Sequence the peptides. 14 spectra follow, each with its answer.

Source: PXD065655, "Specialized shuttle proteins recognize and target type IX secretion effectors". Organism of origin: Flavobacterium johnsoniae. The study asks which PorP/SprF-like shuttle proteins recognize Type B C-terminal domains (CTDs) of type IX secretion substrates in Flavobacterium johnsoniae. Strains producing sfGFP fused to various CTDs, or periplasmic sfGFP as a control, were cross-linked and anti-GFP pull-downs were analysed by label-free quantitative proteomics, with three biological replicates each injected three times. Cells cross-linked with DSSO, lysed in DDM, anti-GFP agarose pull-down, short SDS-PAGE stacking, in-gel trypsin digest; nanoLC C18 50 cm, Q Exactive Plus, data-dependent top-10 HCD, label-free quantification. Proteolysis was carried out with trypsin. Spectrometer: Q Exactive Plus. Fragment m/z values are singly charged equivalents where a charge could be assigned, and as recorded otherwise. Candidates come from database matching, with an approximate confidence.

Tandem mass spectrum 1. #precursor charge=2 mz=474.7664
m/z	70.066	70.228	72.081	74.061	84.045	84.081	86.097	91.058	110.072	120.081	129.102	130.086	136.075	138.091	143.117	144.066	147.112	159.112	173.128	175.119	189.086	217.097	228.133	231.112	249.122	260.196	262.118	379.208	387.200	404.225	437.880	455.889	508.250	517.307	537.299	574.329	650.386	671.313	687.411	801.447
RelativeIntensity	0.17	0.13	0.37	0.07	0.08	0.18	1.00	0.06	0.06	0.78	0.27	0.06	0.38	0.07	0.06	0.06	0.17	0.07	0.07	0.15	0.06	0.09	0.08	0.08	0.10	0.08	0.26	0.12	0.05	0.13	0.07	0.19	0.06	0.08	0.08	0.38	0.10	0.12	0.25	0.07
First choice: FNLGITQR
Match confidence: 0.99
Theoretical neutral mass: 947.5189 Da
Identified fragments:
74.061	Imm-T
84.045	Imm-Q-NH3
86.097	Imm-L/I
120.081	Imm-F
175.119	y1
228.133	NL internal
262.118	b2
387.200	y3-NH3
404.225	y3
517.307	y4
574.329	y5
687.411	y6

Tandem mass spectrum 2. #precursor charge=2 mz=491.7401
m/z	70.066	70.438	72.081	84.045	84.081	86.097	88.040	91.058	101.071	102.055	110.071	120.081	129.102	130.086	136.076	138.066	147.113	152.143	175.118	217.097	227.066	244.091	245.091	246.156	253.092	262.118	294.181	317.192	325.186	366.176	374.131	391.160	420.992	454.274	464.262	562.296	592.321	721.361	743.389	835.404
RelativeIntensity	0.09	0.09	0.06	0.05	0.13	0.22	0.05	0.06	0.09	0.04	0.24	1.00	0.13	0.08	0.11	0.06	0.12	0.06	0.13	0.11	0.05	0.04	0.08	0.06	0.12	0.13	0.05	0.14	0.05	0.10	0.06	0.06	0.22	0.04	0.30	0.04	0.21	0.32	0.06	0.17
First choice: FNEQFAAR
Match confidence: 0.99
Theoretical neutral mass: 981.4668 Da
Identified fragments:
84.045	Imm-E-H2O
101.071	Imm-Q
102.055	Imm-E
120.081	Imm-F
175.118	y1
244.091	NE internal
245.091	b2-NH3
246.156	y2
262.118	b2
317.192	y3
374.131	b3-NH3
391.160	b3
464.262	y4
592.321	y5
721.361	y6
835.404	y7

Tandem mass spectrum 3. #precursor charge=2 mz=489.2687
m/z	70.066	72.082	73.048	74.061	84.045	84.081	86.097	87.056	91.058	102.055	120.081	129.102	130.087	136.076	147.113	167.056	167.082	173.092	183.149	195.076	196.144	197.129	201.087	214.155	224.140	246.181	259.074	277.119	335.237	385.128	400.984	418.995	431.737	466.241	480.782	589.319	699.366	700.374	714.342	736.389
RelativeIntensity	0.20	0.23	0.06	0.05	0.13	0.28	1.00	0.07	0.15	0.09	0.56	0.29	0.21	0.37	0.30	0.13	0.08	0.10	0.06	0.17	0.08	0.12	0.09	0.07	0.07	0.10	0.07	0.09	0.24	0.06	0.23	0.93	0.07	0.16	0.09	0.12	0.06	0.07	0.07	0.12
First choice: QLFVDEVK
Match confidence: 0.98
Theoretical neutral mass: 976.5229 Da
Identified fragments:
72.082	Imm-V
84.045	Imm-E-H2O
84.081	Imm-K-NH3
86.097	Imm-L/I
102.055	Imm-E
120.081	Imm-F
129.102	y1-H2O
130.087	y1-NH3
147.113	y1
214.155	a2
224.140	b2-H2O
246.181	y2
589.319	y5
714.342	b6-H2O
736.389	y6

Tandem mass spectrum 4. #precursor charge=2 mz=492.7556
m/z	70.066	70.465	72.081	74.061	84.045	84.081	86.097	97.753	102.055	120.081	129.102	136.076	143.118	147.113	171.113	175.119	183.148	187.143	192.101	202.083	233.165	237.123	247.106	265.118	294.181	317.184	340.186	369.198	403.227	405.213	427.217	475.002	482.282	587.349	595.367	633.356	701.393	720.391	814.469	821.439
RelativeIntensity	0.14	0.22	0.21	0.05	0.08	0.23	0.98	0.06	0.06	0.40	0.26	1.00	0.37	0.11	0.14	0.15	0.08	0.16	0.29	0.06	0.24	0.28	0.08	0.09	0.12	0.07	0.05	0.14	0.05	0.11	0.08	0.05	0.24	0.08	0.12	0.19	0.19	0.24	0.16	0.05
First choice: YTSPIEFK
Match confidence: 0.99
Theoretical neutral mass: 983.4964 Da
Identified fragments:
70.066	Imm-P
74.061	Imm-T
84.045	Imm-E-H2O
84.081	Imm-K-NH3
86.097	Imm-L/I
102.055	Imm-E
120.081	Imm-F
129.102	y1-H2O
136.076	Imm-Y
147.113	y1
237.123	a2
247.106	b2-H2O
265.118	b2
294.181	y2
317.184	y5 2+
340.186	PIE internal
405.213	y3-H2O
427.217	SPIE internal
633.356	y5
720.391	y6
821.439	y7

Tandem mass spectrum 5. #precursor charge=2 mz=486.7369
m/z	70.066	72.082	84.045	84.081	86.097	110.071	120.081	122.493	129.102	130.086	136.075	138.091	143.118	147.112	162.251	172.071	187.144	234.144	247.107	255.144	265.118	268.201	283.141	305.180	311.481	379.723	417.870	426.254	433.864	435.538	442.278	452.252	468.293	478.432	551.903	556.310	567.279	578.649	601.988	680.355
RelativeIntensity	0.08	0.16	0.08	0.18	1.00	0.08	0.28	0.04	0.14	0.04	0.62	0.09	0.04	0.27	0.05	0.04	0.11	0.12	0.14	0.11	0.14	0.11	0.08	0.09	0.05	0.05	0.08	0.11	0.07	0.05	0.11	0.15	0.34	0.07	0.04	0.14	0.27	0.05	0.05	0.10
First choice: EYIDFASK
Match confidence: 0.99
Theoretical neutral mass: 971.4600 Da
Identified fragments:
84.045	Imm-E-H2O
84.081	Imm-K-NH3
86.097	Imm-L/I
120.081	Imm-F
129.102	y1-H2O
130.086	y1-NH3
136.075	Imm-Y
147.112	y1
234.144	y2
265.118	a2
305.180	y3
452.252	y4
567.279	y5
680.355	y6

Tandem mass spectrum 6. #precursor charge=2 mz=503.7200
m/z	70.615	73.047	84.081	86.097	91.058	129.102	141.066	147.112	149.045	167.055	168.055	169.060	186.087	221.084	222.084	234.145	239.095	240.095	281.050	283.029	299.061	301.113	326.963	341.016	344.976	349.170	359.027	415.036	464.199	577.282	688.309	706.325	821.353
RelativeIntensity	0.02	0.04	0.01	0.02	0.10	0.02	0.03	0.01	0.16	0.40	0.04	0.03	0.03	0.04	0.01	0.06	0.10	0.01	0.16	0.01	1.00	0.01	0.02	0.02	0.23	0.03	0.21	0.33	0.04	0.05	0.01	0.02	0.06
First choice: ANDELDDSK
Match confidence: 0.90
Theoretical neutral mass: 1005.4251 Da
Identified fragments:
84.081	Imm-K-NH3
86.097	Imm-L/I
129.102	y1-H2O
147.112	y1
169.060	b2-NH3
186.087	b2
234.145	y2
301.113	b3
349.170	y3
464.199	y4
577.282	y5
688.309	y6-H2O
706.325	y6
821.353	y7

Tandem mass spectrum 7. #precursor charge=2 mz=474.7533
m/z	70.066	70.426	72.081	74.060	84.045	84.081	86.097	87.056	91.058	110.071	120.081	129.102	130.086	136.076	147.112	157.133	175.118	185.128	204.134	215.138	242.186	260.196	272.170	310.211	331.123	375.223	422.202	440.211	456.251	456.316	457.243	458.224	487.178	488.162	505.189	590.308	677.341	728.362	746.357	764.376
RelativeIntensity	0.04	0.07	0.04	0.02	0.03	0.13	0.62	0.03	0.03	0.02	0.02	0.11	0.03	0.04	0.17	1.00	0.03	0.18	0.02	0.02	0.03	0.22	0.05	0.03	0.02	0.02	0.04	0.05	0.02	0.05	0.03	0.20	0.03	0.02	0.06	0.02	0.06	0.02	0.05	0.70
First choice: AISSNTDLK
Match confidence: 0.99
Theoretical neutral mass: 947.4924 Da
Identified fragments:
74.060	Imm-T
84.081	Imm-K-NH3
86.097	Imm-L/I
87.056	Imm-N
129.102	y1-H2O
130.086	y1-NH3
147.112	y1
157.133	a2
185.128	b2
242.186	y2-H2O
260.196	y2
331.123	NTD internal
375.223	y3
590.308	y5
677.341	y6
764.376	y7

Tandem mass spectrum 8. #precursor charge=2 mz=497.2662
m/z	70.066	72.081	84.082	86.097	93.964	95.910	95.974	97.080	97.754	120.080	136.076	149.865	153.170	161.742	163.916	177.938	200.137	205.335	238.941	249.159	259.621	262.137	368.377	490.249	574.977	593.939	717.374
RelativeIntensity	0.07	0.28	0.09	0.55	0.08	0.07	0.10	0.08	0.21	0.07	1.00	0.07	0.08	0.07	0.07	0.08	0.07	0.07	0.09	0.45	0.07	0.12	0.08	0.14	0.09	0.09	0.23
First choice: YLNLDLDK
Match confidence: 0.90
Theoretical neutral mass: 992.5179 Da
Identified fragments:
84.082	Imm-K-NH3
86.097	Imm-L/I
136.076	Imm-Y
249.159	a2
262.137	y2
490.249	y4
717.374	y6

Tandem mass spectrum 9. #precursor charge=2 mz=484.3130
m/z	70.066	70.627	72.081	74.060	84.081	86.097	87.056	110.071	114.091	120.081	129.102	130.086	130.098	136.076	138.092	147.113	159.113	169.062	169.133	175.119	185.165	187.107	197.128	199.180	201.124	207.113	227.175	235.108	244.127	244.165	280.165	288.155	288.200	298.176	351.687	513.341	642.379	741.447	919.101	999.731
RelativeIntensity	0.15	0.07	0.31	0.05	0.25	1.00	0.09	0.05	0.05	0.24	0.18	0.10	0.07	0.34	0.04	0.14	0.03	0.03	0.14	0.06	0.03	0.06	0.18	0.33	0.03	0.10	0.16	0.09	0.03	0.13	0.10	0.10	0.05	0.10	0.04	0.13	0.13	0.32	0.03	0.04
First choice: LLVEGPIVK
Match confidence: 0.90
Runners-up: LLVEGPLVK (confidence 0.10)
Theoretical neutral mass: 966.6114 Da
Identified fragments, taking the likeliest candidate:
70.066	Imm-P
72.081	Imm-V
84.081	Imm-K-NH3
86.097	Imm-L/I
129.102	y1-H2O
130.086	y1-NH3
147.113	y1
199.180	a2
227.175	b2
513.341	y5
642.379	y6
741.447	y7

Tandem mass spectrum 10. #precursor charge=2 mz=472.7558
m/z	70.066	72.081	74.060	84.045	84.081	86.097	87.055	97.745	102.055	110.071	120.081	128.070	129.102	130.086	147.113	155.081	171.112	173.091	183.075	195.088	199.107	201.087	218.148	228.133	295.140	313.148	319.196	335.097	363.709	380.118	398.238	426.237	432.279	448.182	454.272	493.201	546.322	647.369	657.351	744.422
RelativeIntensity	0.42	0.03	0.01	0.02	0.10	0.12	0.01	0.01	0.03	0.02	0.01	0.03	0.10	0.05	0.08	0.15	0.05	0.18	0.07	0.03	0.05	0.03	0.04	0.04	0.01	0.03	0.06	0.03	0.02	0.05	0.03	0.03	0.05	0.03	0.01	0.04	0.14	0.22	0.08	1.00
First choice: EAPTNITAK
Match confidence: 0.99
Theoretical neutral mass: 943.4975 Da
Identified fragments:
70.066	Imm-P
74.060	Imm-T
84.045	Imm-E-H2O
84.081	Imm-K-NH3
86.097	Imm-L/I
87.055	Imm-N
102.055	a1
129.102	y1-H2O
130.086	y1-NH3
147.113	y1
171.112	PT-CO internal
173.091	a2
183.075	b2-H2O
199.107	PT internal
201.087	b2
218.148	y2
228.133	NI internal
295.140	PTN-H2O internal
313.148	PTN internal
319.196	y3
363.709	y7-H2O 2+
432.279	y4
546.322	y5
647.369	y6
744.422	y7

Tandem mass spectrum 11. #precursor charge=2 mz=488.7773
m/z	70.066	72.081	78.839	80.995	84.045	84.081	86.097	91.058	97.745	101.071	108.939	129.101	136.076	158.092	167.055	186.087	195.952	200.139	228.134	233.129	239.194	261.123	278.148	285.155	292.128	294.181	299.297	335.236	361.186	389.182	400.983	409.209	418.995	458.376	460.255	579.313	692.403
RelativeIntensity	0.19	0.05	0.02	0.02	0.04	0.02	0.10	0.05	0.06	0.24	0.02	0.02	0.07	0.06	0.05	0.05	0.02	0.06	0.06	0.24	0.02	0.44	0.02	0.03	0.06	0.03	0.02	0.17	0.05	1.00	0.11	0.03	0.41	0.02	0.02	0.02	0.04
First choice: NAVIGLDFK
Match confidence: 0.90
Theoretical neutral mass: 975.5389 Da
Identified fragments:
72.081	Imm-V
84.081	Imm-K-NH3
86.097	Imm-L/I
129.101	y1-H2O
158.092	a2
186.087	b2
285.155	b3
294.181	y2
409.209	y3
579.313	y5
692.403	y6

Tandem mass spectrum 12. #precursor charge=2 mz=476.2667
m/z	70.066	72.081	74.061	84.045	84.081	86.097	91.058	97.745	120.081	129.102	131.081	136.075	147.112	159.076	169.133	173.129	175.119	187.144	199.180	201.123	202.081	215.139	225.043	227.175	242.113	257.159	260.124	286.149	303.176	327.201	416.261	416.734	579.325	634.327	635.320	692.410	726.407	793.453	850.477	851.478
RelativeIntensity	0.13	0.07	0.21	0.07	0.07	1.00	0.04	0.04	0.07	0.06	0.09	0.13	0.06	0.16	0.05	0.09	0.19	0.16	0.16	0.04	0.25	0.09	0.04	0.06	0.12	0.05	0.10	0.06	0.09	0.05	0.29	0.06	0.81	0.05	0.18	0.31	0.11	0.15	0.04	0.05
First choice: TGTLYIQR
Match confidence: 0.99
Theoretical neutral mass: 950.5185 Da
Identified fragments:
74.061	a1
84.045	Imm-Q-NH3
86.097	Imm-L/I
131.081	a2
136.075	Imm-Y
159.076	b2
175.119	y1
187.144	TL-CO internal
215.139	TL internal
242.113	b3-H2O
260.124	b3
286.149	y2-NH3
303.176	y2
416.261	y3
416.734	y7-H2O 2+
579.325	y4
692.410	y5
793.453	y6
850.477	y7

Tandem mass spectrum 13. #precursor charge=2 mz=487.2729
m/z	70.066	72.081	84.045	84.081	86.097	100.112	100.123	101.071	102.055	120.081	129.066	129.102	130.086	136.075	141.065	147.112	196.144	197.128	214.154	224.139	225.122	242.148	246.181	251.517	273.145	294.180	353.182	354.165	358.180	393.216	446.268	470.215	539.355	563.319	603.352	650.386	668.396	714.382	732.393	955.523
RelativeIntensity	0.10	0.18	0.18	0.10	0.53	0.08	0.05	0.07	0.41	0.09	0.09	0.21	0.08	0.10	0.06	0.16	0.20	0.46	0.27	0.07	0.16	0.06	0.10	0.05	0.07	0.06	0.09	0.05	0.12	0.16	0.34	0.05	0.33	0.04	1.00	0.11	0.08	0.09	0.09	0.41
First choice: QLEPLM(+15.99)VK
Match confidence: 0.99
Theoretical neutral mass: 972.5314 Da
Identified fragments:
70.066	Imm-P
72.081	Imm-V
84.045	Imm-E-H2O
84.081	Imm-K-NH3
86.097	Imm-L/I
101.071	a1
102.055	Imm-E
129.102	y1-H2O
130.086	y1-NH3
147.112	y1
214.154	a2
224.139	b2-H2O
225.122	b2-NH3
242.148	b2
246.181	y2
353.182	b3-H2O
354.165	b3-NH3
358.180	PLM(+15.99) internal
393.216	y3
539.355	y5-CH4SO
563.319	b5-H2O
603.352	y5
668.396	y6-CH4SO
714.382	y6-H2O
732.393	y6

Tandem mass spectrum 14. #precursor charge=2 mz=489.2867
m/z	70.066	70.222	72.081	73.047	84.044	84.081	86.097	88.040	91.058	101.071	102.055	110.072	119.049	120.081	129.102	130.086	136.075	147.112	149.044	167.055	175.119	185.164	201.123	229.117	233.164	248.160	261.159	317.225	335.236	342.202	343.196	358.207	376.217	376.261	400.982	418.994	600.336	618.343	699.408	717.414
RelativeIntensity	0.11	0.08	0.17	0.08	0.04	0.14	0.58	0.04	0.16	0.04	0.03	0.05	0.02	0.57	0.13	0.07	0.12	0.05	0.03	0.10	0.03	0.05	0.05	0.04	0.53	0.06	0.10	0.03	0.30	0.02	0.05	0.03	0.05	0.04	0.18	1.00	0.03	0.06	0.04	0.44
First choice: FIVELQTK
Match confidence: 0.99
Theoretical neutral mass: 976.5593 Da
Identified fragments:
72.081	Imm-V
84.044	Imm-E-H2O
84.081	Imm-K-NH3
86.097	Imm-L/I
101.071	Imm-Q
102.055	Imm-E
120.081	Imm-F
129.102	y1-H2O
130.086	y1-NH3
147.112	y1
201.123	VE-CO internal
229.117	VE internal
233.164	a2
248.160	y2
261.159	b2
342.202	IVE internal
343.196	LQT internal
358.207	y3-H2O
376.217	y3
600.336	y5-H2O
618.343	y5
717.414	y6